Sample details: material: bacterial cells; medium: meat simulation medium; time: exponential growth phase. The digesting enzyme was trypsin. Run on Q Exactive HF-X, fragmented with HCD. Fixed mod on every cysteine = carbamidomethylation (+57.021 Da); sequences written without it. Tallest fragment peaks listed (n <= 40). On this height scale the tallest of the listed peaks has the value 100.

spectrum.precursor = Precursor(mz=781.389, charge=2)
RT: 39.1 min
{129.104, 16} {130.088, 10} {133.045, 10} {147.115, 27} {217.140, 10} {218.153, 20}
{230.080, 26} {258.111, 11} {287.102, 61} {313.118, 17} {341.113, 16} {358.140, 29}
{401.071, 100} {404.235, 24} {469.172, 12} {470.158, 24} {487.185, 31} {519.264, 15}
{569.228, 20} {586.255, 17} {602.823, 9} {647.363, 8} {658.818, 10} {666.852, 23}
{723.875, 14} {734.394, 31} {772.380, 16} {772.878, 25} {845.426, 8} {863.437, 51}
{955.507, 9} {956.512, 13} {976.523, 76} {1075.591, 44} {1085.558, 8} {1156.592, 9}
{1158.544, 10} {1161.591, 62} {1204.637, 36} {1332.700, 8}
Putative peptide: DNGAEVIESKDWAK (confident, 99%)
Molecular formula: C67H104N18O25; Matched intensity: 74%; Cleavages seen: 13 of 13; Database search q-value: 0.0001; Source protein: Small ribosomal subunit protein bS6 (rpsF, A0A2R8A4M3); Location: 35-48; Order taken from the database: none
Peak assignments: y1 at 147.115, y2 at 218.153, y3 at 404.235, y4 at 519.264, y5 at 647.363, y6 at 734.394, y7 at 863.437, y8 at 976.523, y9 at 1075.591, y10 at 1204.637, y10^2 at 602.823, y12 at 1332.700, y12^2 at 666.852, y13^2 at 723.875, b2 at 230.080, b3 at 287.102, b4 at 358.140, b5 at 487.185, b6 at 586.255, b11 at 1158.544, y1-H2O at 129.104, y1-NH3 at 130.088, y7-H2O at 845.426, b4-NH3 at 341.113, b5-H2O at 469.172, b5-NH3 at 470.158, b6-NH3 at 569.228, parent-H2O^2 at 772.380, parent-NH3^2 at 772.878, int GAE at 258.111